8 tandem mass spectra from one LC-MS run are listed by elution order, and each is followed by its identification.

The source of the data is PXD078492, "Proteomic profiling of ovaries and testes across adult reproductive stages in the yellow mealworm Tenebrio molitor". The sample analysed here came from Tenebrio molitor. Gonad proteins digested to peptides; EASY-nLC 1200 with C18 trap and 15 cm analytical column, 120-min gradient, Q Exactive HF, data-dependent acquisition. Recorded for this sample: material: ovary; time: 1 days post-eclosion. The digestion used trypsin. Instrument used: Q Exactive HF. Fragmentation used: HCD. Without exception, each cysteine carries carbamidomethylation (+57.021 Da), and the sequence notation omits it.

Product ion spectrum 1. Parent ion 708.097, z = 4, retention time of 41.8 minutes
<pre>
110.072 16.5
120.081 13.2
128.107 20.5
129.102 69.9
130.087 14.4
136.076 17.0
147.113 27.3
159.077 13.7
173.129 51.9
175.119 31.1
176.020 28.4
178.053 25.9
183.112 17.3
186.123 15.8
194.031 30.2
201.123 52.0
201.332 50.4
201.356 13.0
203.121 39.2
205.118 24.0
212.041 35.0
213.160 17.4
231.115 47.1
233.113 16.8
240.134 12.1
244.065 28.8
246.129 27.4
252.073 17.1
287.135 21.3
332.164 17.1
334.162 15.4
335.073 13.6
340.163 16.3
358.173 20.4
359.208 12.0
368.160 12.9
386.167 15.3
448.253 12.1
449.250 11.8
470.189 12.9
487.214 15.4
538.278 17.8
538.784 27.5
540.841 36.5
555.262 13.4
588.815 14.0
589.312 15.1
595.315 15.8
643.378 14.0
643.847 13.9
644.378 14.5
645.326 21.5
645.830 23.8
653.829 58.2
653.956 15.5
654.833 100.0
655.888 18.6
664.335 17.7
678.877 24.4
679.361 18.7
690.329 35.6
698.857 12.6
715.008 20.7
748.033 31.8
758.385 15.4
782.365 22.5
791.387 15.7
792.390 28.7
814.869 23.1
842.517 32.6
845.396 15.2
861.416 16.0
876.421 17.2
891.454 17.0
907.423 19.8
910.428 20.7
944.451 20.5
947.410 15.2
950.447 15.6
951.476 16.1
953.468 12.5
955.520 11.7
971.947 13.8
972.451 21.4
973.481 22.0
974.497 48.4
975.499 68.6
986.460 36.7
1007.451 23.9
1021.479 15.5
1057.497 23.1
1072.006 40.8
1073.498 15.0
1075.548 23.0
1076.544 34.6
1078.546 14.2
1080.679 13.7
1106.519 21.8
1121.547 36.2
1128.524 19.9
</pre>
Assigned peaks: 110.072 imm. H, 136.076 imm. Y, 173.129 a2, 175.119 y1, 183.112 b2-H2O, 201.123 b2, 240.134 b3-H2O, 358.173 y6-NH3++, 386.167 internal-GDNV, 470.189 b5-NH3, 487.214 b5, 595.315 y5, 715.008 y18+++, 748.033 y19+++, 814.869 y13++, 861.416 y7, 876.421 y23+++, 907.423 y15++, 971.947 y16++, 972.451 y16++ isotope, 1021.479 y17++, 1072.006 y18++, 1121.547 y19++
Interpretation: VTGDNVVTVEGKHEEKEDEHGYISR picked at isotope +2
Estimated confidence: 90%
Calculated mass: 2826.3420 Da
Share of listed intensity explained: 22%
Bonds covered: 11 of 24
Precursor neutral mass: 2828.359 Da (M+2 peak)

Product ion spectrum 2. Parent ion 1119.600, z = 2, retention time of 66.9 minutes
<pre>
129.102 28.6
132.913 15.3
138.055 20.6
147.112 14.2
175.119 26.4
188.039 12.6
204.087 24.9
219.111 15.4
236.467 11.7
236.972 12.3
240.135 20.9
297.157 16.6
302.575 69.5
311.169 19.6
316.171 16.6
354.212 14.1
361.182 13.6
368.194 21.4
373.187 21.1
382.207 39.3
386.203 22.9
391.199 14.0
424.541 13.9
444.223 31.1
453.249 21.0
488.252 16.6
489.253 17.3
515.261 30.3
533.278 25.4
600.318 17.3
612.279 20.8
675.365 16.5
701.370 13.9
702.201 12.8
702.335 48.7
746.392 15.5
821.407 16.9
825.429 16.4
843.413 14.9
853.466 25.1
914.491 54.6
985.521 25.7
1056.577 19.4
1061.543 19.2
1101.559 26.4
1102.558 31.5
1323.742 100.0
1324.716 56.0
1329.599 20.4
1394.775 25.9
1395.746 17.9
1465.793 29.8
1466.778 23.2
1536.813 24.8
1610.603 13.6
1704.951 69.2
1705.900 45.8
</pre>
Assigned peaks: 129.102 y1-H2O, 147.112 y1, 219.111 b2, 240.135 internal-AAP, 373.187 b4-H2O, 382.207 internal-PAAAA, 391.199 b4, 444.223 b5-H2O, 515.261 b6-H2O, 533.278 b6, 675.365 y6, 701.370 b8, 746.392 y7, 825.429 b10-H2O, 914.491 b11, 985.521 y10, 1056.577 y11, 1323.742 y14, 1394.775 y15, 1465.793 y16, 1536.813 y17, 1704.951 y19
Interpretation: FAATAAPAAAAPVAAAPAAAAKEEK picked at isotope +1
Estimated confidence: 99%
Calculated mass: 2236.1852 Da
Share of listed intensity explained: 45%
Bonds covered: 12 of 24
Precursor neutral mass: 2237.185 Da (M+1 peak)

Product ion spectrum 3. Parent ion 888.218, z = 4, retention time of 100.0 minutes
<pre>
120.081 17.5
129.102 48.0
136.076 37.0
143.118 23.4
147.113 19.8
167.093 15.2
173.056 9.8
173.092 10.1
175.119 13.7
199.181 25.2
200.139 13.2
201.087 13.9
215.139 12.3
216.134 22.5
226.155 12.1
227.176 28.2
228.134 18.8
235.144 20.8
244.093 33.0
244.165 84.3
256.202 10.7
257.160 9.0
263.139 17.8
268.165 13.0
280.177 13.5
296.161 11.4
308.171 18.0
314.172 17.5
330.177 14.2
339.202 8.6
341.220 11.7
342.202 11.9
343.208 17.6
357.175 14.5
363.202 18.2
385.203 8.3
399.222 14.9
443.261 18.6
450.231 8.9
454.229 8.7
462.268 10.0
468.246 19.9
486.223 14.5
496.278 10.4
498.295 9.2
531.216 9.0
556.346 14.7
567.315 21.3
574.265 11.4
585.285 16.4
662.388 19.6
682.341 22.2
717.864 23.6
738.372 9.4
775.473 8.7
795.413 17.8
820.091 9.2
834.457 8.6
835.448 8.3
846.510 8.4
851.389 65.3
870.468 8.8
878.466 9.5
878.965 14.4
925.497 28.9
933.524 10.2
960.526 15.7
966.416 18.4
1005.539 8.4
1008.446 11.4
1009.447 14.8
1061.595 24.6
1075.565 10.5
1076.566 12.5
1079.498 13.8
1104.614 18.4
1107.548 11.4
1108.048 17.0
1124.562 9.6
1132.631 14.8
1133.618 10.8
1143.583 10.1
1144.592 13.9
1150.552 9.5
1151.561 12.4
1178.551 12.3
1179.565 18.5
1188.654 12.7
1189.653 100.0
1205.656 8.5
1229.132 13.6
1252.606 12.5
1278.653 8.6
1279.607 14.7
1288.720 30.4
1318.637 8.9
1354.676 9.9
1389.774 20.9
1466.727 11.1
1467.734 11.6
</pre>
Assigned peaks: 129.102 y1-H2O, 136.076 imm. Y, 147.113 y1, 216.134 b2, 226.155 y2-H2O, 244.165 y2, 330.177 b3, 443.261 b4, 556.346 b5, 682.341 y12-NH3++, 717.864 y13-NH3++, 925.497 y8, 1075.565 b20-H2O++, 1188.654 b11, 1189.653 b11 isotope, 1229.132 y22++, 1252.606 y11
Interpretation: SKNIIITAYSPLGSPDRPWAKPDDPQLLDDPK picked at isotope +2
Estimated confidence: 90%
Calculated mass: 3546.8358 Da
Share of listed intensity explained: 29%
Bonds covered: 10 of 31
Precursor neutral mass: 3548.843 Da (M+2 peak)

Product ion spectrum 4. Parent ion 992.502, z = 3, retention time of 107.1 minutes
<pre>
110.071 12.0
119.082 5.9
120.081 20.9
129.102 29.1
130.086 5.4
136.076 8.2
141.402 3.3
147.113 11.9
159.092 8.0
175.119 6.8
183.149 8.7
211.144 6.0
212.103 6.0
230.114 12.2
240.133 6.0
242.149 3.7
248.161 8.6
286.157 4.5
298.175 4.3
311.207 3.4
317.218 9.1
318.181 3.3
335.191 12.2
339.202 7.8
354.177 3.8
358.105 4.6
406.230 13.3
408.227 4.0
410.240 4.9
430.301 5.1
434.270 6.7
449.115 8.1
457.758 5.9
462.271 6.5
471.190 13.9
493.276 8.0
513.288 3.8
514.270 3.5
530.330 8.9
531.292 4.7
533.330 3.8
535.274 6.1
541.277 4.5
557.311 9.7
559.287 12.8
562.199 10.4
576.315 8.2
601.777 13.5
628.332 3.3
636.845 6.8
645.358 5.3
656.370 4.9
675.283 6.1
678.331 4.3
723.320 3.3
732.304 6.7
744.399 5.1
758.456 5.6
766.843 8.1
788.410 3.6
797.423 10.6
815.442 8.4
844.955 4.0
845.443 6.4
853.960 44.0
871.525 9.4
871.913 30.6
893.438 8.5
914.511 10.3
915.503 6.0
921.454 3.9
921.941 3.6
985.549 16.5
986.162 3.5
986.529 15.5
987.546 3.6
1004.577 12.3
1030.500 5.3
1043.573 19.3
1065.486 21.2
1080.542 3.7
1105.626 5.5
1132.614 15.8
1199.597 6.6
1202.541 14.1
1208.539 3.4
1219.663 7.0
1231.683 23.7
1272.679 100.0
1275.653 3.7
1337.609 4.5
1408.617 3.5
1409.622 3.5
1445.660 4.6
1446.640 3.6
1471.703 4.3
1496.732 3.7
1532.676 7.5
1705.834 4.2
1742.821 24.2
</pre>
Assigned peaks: 110.071 imm. H, 120.081 imm. F, 129.102 y1-H2O, 130.086 y1-NH3, 136.076 imm. Y, 147.113 y1, 159.092 y3-H2O++, 183.149 internal-PI-CO, 211.144 internal-PI, 212.103 internal-NP, 240.133 internal-PAA, 242.149 internal-AAV, 248.161 y2, 298.175 internal-PIS, 318.181 internal-VAF, 335.191 y3, 339.202 internal-PAAV, 354.177 internal-NPAA, 406.230 y4, 408.227 b8++, 410.240 internal-PAAVA, 457.758 b9++, 462.271 b4, 493.276 b10++, 535.274 y5, 541.277 internal-PISGW, 557.311 internal-PAAVAF, 559.287 b5-NH3, 576.315 b5, 601.777 y11++, 723.320 y13++, 744.399 b7, 766.843 y14++, 797.423 b8-H2O, 815.442 b8, 871.913 y16++, 893.438 y8, 914.511 b9, 921.454 y17++, 985.549 b10, 986.162 precursor-NH3+++, 1030.500 y19++, 1065.486 y10, 1132.614 b11, 1199.597 y23++, 1202.541 y11, 1231.683 b12, 1445.660 y13, 1532.676 y14, 1742.821 y16
Interpretation: KIGYNPAAVAFVPISGWHGDNMLEASTK picked at isotope +2
Estimated confidence: 99%
Calculated mass: 2972.4855 Da
Share of listed intensity explained: 53%
Bonds covered: 18 of 27
Precursor neutral mass: 2974.484 Da (M+2 peak)

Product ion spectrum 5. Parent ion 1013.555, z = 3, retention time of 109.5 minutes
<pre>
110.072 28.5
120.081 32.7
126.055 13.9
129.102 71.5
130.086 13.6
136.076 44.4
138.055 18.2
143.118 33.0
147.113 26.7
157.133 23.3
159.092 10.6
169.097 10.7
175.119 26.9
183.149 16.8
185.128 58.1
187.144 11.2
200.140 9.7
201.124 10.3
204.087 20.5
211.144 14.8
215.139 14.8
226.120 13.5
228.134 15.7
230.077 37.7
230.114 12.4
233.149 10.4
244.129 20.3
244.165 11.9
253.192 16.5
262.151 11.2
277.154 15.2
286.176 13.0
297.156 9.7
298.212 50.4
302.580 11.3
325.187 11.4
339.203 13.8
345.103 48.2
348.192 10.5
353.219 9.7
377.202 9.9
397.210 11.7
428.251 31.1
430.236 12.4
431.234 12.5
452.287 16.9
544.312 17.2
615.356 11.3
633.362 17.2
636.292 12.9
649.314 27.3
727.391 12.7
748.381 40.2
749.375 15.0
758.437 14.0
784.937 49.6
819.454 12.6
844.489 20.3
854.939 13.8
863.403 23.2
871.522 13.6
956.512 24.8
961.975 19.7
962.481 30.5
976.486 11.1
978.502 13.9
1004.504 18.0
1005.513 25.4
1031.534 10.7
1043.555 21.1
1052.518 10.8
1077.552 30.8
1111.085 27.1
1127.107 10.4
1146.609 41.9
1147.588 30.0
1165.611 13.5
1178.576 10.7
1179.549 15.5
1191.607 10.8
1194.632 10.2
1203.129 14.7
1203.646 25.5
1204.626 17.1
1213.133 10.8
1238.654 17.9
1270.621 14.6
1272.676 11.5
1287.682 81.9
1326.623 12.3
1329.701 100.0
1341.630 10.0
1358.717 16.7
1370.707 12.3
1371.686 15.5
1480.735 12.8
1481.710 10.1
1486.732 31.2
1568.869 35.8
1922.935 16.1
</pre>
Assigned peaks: 110.072 imm. H, 129.102 y1-H2O, 130.086 y1-NH3, 136.076 imm. Y, 147.113 y1, 157.133 a2, 185.128 b2, 286.176 internal-TAL, 298.212 b3, 348.192 internal-ALY, 377.202 y3, 544.312 b5-H2O, 615.356 b6-H2O, 633.362 b6, 636.292 internal-PHQCL, 649.314 y6, 748.381 y7, 819.454 b15++, 863.403 y8, 961.975 y17++, 962.481 y17++ isotope, 976.486 y9, 1077.552 y10, 1111.085 y20++, 1146.609 y21++, 1194.632 y22-NH3++, 1203.129 y22++, 1238.654 y23++, 1287.682 y12, 1370.707 y25++, 1922.935 y17
Interpretation: LALYTALAGIKPHQCLPITLDVGTNTEK picked at isotope +1
Estimated confidence: 99%
Calculated mass: 3036.6318 Da
Share of listed intensity explained: 39%
Bonds covered: 16 of 27
Precursor neutral mass: 3037.643 Da (M+1 peak)

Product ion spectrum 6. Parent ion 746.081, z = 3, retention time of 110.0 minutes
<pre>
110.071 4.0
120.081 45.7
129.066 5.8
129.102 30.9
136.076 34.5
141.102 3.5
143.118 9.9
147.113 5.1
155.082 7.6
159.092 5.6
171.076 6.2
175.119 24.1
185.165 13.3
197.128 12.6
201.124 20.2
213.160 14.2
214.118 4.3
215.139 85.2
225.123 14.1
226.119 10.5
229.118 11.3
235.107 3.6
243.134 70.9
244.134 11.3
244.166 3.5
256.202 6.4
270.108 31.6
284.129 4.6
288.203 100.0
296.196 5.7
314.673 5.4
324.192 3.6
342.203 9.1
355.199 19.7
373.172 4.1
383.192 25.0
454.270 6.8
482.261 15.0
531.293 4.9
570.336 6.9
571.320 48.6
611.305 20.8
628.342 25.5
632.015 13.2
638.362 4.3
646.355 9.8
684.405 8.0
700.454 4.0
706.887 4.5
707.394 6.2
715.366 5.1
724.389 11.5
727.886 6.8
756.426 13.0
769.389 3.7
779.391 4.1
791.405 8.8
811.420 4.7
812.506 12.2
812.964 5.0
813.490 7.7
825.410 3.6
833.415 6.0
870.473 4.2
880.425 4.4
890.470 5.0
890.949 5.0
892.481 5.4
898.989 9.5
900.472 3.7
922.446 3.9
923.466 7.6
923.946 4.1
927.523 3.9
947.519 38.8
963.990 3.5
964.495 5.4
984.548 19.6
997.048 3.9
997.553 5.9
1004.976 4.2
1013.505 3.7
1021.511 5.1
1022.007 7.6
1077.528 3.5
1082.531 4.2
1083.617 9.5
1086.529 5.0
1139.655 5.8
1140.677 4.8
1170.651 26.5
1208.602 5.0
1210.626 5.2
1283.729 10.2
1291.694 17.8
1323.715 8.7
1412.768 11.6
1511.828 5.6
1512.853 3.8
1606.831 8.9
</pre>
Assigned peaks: 155.082 internal-PG, 175.119 y1, 185.165 internal-IV-CO, 197.128 internal-VP, 201.124 internal-IS, 213.160 internal-IV, 215.139 a2, 225.123 b2-H2O, 229.118 internal-DI, 243.134 b2, 270.108 internal-PGD, 288.203 y2, 324.192 b3-H2O, 342.203 b3, 383.192 internal-PGDI, 454.270 internal-DKIP, 482.261 internal-PGDIV, 571.320 y5, 611.305 b6, 632.015 y18+++, 684.405 y6, 706.887 y13++, 707.394 y13++ isotope, 724.389 b7, 756.426 y14++, 812.506 y7, 812.964 y15++, 870.473 y16++, 890.470 y17-NH3++, 898.989 y17++, 927.523 y8, 947.519 y18++, 984.548 y9, 997.048 y19++, 997.553 y19++ isotope, 1083.617 y10, 1170.651 y11, 1283.729 y12, 1412.768 y13, 1511.828 y14
Interpretation: EIVPGDIVEISVGDKIPADIR picked at isotope +1
Estimated confidence: 99%
Calculated mass: 2234.2158 Da
Share of listed intensity explained: 62%
Bonds covered: 17 of 20
Precursor neutral mass: 2235.221 Da (M+1 peak)

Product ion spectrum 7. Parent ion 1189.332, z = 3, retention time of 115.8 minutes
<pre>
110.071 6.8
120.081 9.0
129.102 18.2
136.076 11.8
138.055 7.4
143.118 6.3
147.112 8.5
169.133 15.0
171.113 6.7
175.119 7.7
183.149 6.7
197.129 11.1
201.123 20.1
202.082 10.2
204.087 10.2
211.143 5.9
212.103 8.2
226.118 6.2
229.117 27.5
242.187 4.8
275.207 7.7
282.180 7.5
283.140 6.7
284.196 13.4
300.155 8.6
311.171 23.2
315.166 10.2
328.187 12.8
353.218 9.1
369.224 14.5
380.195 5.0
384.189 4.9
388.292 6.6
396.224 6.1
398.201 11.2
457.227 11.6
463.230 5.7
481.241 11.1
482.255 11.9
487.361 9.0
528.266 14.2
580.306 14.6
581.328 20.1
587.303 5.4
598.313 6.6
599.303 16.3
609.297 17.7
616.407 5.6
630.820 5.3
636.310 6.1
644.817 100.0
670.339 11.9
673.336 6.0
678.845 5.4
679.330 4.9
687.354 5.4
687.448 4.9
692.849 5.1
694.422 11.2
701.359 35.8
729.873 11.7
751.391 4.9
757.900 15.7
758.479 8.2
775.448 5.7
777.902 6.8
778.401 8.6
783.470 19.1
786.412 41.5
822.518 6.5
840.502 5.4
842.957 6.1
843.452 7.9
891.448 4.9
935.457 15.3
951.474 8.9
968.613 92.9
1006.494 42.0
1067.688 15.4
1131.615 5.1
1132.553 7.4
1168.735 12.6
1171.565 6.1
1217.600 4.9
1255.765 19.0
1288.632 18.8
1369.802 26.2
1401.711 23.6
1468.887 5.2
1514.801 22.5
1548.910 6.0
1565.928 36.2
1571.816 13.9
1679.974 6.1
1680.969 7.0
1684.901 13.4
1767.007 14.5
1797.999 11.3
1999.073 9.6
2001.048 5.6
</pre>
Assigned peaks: 110.071 imm. H, 129.102 y1-H2O, 143.118 internal-IG-CO, 147.112 y1, 169.133 internal-PV-CO, 171.113 internal-IG, 183.149 internal-PI-CO, 197.129 internal-PV, 201.123 a2, 202.082 internal-SN, 211.143 internal-PI, 212.103 internal-PN, 229.117 b2, 242.187 internal-LK, 275.207 y2, 282.180 internal-PIA, 283.140 internal-APN, 284.196 internal-LIG, 300.155 internal-VEA, 311.171 internal-NPV, 315.166 internal-ISN, 328.187 b3, 353.218 internal-PIAA, 388.292 y3, 396.224 internal-PNAL, 398.201 internal-SNPV, 457.227 b4, 487.361 y4, 528.266 b5, 581.328 internal-PIAAEV, 599.303 b6, 609.297 b12++, 616.407 y5, 636.310 b13-NH3++, 644.817 b13++, 670.339 b7, 687.448 y6, 692.849 b14-NH3++, 701.359 b14++, 757.900 b15++, 758.479 y7, 777.902 b16-NH3++, 778.401 b16-NH3++ isotope, 783.470 y15++, 786.412 b16++, 842.957 b17++, 843.452 b17++ isotope, 935.457 b9, 968.613 y9, 1006.494 b10, 1067.688 y10, 1168.735 y11, 1217.600 b12, 1255.765 y12, 1288.632 b13, 1369.802 y13, 1401.711 b14, 1468.887 y14, 1514.801 b15, 1548.910 y15-NH3, 1565.928 y15, 1571.816 b16, 1679.974 y16, 1680.969 y16 isotope, 1684.901 b17, 1767.007 y17, 1797.999 b18, 1999.073 b20
Interpretation: DIVEAAAQHAPNALIGIISNPVNSTVPIAAEVLKK picked at isotope +2
Estimated confidence: 99%
Calculated mass: 3562.9723 Da
Share of listed intensity explained: 82%
Bonds covered: 30 of 34
Precursor neutral mass: 3564.974 Da (M+2 peak)

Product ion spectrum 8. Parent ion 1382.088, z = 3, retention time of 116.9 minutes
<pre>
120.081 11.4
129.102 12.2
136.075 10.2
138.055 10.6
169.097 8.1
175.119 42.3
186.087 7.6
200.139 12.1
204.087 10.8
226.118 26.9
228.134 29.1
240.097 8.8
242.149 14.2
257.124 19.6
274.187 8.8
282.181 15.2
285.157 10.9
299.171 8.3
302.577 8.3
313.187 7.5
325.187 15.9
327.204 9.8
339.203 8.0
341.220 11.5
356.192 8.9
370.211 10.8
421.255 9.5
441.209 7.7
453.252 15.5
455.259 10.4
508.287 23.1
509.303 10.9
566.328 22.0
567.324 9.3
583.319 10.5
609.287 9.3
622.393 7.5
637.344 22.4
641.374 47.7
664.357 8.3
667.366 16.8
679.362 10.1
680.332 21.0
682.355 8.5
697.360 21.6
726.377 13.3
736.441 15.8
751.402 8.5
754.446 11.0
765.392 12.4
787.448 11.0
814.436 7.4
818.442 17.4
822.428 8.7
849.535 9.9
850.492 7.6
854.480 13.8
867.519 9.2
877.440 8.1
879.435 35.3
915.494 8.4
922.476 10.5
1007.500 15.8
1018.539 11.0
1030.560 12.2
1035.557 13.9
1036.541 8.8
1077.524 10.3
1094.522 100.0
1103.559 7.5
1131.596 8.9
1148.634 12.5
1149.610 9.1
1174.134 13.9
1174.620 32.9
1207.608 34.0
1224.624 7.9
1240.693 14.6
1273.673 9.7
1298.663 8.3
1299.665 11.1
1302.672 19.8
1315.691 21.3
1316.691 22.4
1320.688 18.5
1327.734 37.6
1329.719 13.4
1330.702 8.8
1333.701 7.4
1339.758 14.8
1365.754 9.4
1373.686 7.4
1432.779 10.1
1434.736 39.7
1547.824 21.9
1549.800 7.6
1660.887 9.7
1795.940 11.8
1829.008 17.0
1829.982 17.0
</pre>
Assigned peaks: 120.081 imm. F, 169.097 internal-PA, 175.119 y1, 186.087 internal-NA, 200.139 a2, 226.118 internal-PQ, 228.134 b2, 242.149 internal-QL, 257.124 internal-QQ, 274.187 y2, 282.181 internal-PAL, 285.157 internal-NAV, 299.171 internal-LNA, 327.204 b3, 339.203 internal-PQL, 341.220 internal-LLN, 356.192 internal-VQQ, 370.211 internal-LQQ, 421.255 y3, 441.209 internal-QTNP, 455.259 b4, 508.287 y4, 566.328 internal-PQLLN, 583.319 b5, 622.393 internal-PALLNL, 679.362 b6-H2O, 680.332 b6-NH3, 697.360 b6, 765.392 y6, 822.428 y14-NH3++, 879.435 y7, 922.476 b8, 1007.500 y8, 1018.539 b9-NH3, 1035.557 b9, 1094.522 y9, 1131.596 b10-NH3, 1148.634 b10, 1207.608 y10, 1299.665 y23++, 1302.672 y11-H2O, 1315.691 b12-H2O, 1316.691 b12-NH3, 1320.688 y11, 1333.701 b12, 1432.779 b13, 1434.736 y12, 1547.824 y13, 1660.887 y14, 1829.008 y16
Interpretation: QVVQQNPQLLNAVLQQLGQTNPALLNLISQNQESFVR picked at isotope +1
Estimated confidence: 95%
Calculated mass: 4142.2236 Da
Share of listed intensity explained: 58%
Bonds covered: 25 of 36
Precursor neutral mass: 4143.242 Da (M+1 peak)